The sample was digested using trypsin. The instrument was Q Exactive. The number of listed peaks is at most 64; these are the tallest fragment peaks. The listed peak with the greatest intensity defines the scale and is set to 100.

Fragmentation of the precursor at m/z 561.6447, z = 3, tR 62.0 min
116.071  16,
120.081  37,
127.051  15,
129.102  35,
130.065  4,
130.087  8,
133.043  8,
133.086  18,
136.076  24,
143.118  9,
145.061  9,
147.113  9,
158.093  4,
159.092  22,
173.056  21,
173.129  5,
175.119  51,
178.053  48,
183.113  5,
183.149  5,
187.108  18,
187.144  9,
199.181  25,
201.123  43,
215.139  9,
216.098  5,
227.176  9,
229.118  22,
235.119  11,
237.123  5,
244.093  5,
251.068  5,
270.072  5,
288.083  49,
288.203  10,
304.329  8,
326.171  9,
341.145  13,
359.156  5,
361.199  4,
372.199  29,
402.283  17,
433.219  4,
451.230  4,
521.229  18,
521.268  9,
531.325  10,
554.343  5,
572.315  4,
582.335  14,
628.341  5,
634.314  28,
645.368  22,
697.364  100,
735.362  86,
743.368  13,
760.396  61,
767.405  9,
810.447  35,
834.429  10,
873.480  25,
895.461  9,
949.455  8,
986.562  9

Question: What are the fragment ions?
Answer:
  175.12 y1 +R
  402.28 y3 +VK
  531.33 y4 +E
  645.37 y5 +N
  760.40 y6 +D
  873.48 y7 +I
  986.56 y8 +L
  372.20 b3 +RQS
  582.34 b5 +PI
  697.36 b6 +D
  810.45 b7 +L
  158.09 y1-NH3
  628.34 y5-NH3
  743.37 y6-NH3
  554.34 a5
  326.17 int PID

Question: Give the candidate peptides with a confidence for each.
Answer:
1. RQSPIDLIDNEVKR: 0.99

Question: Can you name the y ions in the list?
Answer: y1, y3, y4, y5, y6, y7 and y8.

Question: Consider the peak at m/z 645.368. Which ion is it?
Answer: m/z 645.368 is y5: the last 5 residues (NEVKR), charge 1+.

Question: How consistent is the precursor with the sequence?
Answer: The computed m/z is 561.6443; the error is therefore +0.7 ppm.